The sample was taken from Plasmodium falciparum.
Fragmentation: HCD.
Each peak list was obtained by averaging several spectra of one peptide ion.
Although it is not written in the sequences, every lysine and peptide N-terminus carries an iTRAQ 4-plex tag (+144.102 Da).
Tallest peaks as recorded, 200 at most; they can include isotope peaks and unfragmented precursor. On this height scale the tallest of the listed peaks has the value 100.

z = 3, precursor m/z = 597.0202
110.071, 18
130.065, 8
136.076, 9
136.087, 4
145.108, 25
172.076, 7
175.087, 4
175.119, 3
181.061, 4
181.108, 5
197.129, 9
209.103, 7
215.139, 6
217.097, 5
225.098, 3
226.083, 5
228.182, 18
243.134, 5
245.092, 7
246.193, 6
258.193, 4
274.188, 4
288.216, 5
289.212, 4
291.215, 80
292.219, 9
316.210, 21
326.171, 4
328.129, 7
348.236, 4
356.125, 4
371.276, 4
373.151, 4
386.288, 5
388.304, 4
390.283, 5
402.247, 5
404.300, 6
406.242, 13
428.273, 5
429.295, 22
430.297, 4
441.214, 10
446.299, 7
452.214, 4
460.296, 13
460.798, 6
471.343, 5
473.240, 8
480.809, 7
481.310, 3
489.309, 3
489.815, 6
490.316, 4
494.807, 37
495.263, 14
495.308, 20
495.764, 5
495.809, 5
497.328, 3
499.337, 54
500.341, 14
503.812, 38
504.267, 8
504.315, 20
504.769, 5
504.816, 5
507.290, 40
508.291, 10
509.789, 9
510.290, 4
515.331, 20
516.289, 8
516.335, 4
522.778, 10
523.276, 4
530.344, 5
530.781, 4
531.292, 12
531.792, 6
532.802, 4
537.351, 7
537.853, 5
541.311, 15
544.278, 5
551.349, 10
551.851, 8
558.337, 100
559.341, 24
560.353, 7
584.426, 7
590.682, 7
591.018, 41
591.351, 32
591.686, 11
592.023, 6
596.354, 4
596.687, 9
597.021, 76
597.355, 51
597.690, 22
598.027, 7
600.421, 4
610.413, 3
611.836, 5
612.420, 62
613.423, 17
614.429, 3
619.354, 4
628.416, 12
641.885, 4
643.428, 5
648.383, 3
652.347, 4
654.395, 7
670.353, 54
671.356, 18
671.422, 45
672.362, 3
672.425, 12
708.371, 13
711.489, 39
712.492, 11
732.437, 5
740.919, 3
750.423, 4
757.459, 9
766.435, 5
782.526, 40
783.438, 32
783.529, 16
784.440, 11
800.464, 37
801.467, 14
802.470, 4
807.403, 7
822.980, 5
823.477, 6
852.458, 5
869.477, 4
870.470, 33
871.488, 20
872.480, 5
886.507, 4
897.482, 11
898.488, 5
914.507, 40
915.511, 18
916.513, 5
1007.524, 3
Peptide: LLQIVAHSLYTDK
Probability: 99%
Close rivals: none
Chemical formula: C77[13C]6H137N19[15N]2O22
Intensity explained: 59%
Backbone bonds with an ion: 12 of 12
Marked peaks:
* 291.215 = y1
* 406.242 = y2
* 507.290 = y3
* 670.353 = y4
* 783.438 = y5
* 870.470 = y6
* 1007.524 = y7
* 504.267 = y7++
* 766.435 = y12++
* 258.193 = b1
* 371.276 = b2
* 499.337 = b3
* 612.420 = b4
* 711.489 = b5
* 782.526 = b6
* 460.296 = b7++
* 503.812 = b8++
* 560.353 = b9++
* 641.885 = b10++
* 274.188 = y1-NH3
* 652.347 = y4-H2O
* 852.458 = y6-H2O
* 495.263 = y7-H2O++
* 530.781 = y8-H2O++
* 494.807 = b8-H2O++
* 551.349 = b9-H2O++
* 740.919 = b12-H2O++
* 471.343 = a3
* 584.426 = a4
* 591.018 = p-H2O+++
* 597.021 = p+++
* 181.108 = int(AH-CO)
* 209.103 = int(AH)
* 225.098 = int(HS)
* 110.071 = Imm-H
* 136.076 = Imm-Y
* 145.108 = cleaved tag
* 292.219 = y1 iso1
* 460.798 = b7++ iso1
* 495.308 = b8-H2O++ iso1
* 495.764 = y7-H2O++ iso1
* 495.809 = b8-H2O++ iso2
* 500.341 = b3 iso1
* 504.315 = b8++ iso1
* 504.769 = y7++ iso1
* 504.816 = b8++ iso2
* 508.291 = y3 iso1
* 551.851 = b9-H2O++ iso1
* 591.351 = p-H2O+++ iso1
* 591.686 = p-H2O+++ iso2
* 592.023 = p-H2O+++ iso3
* 597.355 = p+++ iso1
* 597.690 = p+++ iso2
* 598.027 = p+++ iso3
* 613.423 = b4 iso1
* 614.429 = b4 iso2
* 671.356 = y4 iso1
* 672.362 = y4 iso2
* 712.492 = b5 iso1
* 783.529 = b6 iso1
* 784.440 = y5 iso1
* 871.488 = y6 iso1
* 872.480 = y6 iso2